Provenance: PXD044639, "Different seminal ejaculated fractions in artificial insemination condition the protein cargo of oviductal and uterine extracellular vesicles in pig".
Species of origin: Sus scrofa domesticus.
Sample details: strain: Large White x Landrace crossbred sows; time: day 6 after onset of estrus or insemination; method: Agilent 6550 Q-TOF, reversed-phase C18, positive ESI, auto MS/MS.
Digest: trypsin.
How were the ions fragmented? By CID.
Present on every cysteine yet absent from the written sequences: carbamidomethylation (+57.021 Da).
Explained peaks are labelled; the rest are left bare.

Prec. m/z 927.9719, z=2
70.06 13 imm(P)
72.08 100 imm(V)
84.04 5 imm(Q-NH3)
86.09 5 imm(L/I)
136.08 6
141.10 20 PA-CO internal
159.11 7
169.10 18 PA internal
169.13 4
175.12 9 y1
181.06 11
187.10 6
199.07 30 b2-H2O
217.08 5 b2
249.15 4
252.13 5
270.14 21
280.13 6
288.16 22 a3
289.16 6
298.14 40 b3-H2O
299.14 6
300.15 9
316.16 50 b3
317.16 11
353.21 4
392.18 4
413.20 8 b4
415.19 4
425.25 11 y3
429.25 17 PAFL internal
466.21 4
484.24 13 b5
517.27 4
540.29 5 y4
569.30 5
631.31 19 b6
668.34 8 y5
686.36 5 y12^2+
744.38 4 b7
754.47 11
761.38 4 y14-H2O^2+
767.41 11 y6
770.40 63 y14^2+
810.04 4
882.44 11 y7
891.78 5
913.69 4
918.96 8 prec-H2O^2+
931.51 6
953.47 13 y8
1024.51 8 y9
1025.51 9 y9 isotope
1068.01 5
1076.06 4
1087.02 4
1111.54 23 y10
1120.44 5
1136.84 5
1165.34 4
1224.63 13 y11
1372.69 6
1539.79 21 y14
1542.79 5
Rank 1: (ac)-SSVPAFLSAADVQDHLR [almost certain]
Formula: C81H127N23O27
Precursor mass error: +1.1 ppm
Cleavages seen: 14 of 16
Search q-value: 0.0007
Measured neutral mass: 1853.929 Da